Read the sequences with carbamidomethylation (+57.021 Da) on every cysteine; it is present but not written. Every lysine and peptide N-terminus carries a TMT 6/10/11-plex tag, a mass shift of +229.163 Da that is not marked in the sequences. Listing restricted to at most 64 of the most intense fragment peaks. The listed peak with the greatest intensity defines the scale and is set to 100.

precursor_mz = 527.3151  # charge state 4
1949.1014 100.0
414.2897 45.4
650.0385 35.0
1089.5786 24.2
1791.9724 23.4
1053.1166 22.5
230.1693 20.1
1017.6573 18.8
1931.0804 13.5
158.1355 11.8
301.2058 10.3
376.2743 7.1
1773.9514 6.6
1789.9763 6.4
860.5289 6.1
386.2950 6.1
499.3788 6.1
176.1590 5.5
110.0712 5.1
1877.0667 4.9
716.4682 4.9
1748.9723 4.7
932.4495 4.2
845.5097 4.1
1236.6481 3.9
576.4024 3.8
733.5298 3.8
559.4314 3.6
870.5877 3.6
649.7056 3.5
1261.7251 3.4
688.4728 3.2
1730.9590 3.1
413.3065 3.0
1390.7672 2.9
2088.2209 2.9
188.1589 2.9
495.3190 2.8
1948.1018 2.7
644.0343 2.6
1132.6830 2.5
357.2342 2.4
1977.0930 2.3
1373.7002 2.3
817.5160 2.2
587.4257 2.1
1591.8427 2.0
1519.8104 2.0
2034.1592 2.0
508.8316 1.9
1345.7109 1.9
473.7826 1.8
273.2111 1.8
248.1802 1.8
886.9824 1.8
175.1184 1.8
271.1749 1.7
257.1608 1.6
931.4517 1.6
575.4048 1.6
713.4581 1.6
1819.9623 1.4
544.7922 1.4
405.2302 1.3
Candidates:
1. KEEEDFHKK: 0.99
Modified residues: only the fixed ones; Mass error: +1.0 ppm; Bonds covered: 8 of 8; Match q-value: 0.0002; Protein match: Hsp90 chaperone protein kinase-targeting subunit (NEMVEDRAFT_v1g208718, A7S970); Species: Nematostella vectensis; Measured neutral mass: 2105.231 Da
Marked peaks:
immonium H 110.0712
intact tag 230.1693
y1 376.2743
a1 559.4314
b1 587.4257
a2 688.4728
b2 716.4682
y2 733.5298
a3 817.5160
b3 845.5097
y3 870.5877
y4 1017.6573
b5 1089.5786
y5 1132.6830
b6 1236.6481
y6 1261.7251
a7 1345.7109
b7 1373.7002
y7 1390.7672
y8 1519.8104
b8 1730.9590

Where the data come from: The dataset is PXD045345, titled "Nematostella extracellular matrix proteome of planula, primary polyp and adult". The analysed material came from Nematostella vectensis. Sample details: material: decellularized mesoglea (extracellular matrix). The protease here was trypsin. Instrument used: Q Exactive.